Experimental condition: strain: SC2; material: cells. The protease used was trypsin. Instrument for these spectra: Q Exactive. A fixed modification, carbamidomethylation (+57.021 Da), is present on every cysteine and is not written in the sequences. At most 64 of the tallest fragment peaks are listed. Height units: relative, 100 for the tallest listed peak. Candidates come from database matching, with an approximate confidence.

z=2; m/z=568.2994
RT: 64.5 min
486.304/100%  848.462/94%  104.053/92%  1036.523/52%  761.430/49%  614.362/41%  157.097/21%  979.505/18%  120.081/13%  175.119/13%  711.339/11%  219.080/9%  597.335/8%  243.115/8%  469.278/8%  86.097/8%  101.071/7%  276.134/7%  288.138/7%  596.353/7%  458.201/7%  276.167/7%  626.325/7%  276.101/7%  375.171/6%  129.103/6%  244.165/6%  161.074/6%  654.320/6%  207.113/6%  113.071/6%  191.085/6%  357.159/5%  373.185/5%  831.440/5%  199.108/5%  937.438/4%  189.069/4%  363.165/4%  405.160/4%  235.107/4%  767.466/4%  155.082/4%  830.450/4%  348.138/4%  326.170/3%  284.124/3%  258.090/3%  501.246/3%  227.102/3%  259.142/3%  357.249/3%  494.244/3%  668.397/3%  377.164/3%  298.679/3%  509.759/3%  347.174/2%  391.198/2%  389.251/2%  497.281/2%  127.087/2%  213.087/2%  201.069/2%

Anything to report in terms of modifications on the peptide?
Nope.

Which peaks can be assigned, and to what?
175.12 y1; 276.17 y2; 389.25 y3; 486.30 y4; 614.36 y5; 761.43 y6; 848.46 y7; 979.51 y8; 1036.52 y9; 157.10 b2; 288.14 b3; 375.17 b4; 259.14 y2-17; 469.28 y4-17; 596.35 y5-18; 597.34 y5-17; 298.68 y5-18(2+); 830.45 y7-18; 831.44 y7-17; 509.76 y9-18(2+); 357.16 b4-18; 129.10 a2; 347.17 a4; 161.07 int. GM-28; 189.07 int. GM; 191.09 int. MS-28; 201.07 int. MS-18; 207.11 int. SF-28; 219.08 int. MS; 235.11 int. SF; 258.09 int. GMS-18; 276.10 int. GMS; 276.13 int. FQ; 363.17 int. SFQ; 373.19 int. FQP; 86.10 immonium L/I; 101.07 immonium Q; 104.05 immonium M; 120.08 immonium F

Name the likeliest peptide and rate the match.
VGMSFQPLTR 99%

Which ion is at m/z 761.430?
The m/z 761.430 peak is y6, meaning the last 6 residues (FQPLTR), charge 1+.

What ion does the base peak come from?
Assignment for m/z 486.304: y4, i.e. the last 4 residues (PLTR), charge 1+.

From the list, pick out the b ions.
b2, b3 and b4.

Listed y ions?
y1, y2, y3, y4, y5, y6, y7, y8 and y9.